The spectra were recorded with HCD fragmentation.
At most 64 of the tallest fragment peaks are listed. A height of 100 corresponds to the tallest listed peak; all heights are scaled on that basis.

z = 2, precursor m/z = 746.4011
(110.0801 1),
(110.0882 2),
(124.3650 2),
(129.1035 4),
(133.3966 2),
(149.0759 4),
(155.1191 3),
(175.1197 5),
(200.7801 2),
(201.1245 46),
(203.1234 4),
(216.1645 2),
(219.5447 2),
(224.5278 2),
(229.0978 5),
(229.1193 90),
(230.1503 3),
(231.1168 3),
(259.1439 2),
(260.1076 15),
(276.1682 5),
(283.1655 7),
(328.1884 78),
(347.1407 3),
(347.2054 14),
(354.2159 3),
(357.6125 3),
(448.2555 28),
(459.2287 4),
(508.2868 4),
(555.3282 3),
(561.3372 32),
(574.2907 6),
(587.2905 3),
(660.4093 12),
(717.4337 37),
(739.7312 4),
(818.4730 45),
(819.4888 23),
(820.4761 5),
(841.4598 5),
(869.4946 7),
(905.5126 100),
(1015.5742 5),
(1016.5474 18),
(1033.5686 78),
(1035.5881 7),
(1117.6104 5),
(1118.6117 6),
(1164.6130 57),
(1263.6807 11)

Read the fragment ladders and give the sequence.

Since the precursor at m/z 746.4011 has charge 2+, its neutral mass is 1490.788 Da.

The y ions, taken from the C-terminus, build up from water plus a proton (19.018):
y1 175.1197: +156.1019 = R
y2 276.1682: +101.0485 = T
y3 347.2054: +71.0372 = A
y4 448.2555: +101.0501 = T
y5 561.3372: +113.0817 = L/I
y6 660.4093: +99.0721 = V
y7 717.4337: +57.0244 = G
y8 818.4730: +101.0393 = T
y9 905.5126: +87.0396 = S
y10 1033.5686: +128.0560 = Q
y11 1164.6130: +131.0444 = M
y12 1263.6807: +99.0677 = V
Last y ion to MH+: 228.11 = possibly D + L/I, or E + V (order not shown)

b ions, from the N-terminus, starting at a proton (1.007):
b2 229.1193: +228.1120 = possibly D + L/I, or E + V, or M + P (order not shown)
b3 328.1884: +99.0691 = V
b4 459.2287: +131.0403 = M
b5 587.2905: +128.0618 = Q

Result: {228.1120}VMQSTGVLTATR, incomplete where a mass is shown. Mass does not tell L from I, so L stands for either.

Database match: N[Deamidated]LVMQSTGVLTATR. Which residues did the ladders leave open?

Gap 228.1120 -> N[Deamidated]L (228.111)
Total: 1490.776 Da calculated, 1490.788 Da from the precursor.

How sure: almost certain
Labelled peaks:
175.1197,y1
276.1682,y2
347.2054,y3
448.2555,y4
561.3372,y5
660.4093,y6
717.4337,y7
818.4730,y8
905.5126,y9
1033.5686,y10
1164.6130,y11
1263.6807,y12
229.1193,b2
328.1884,b3
459.2287,b4
587.2905,b5
259.1439,y2-NH3
1016.5474,y10-NH3
508.2868,y10-H2O(2+)
574.2907,y11-NH3(2+)
201.1245,a2
203.1234,int. VM-CO
231.1168,int. VM
260.1076,int. MQ
347.1407,int. MQS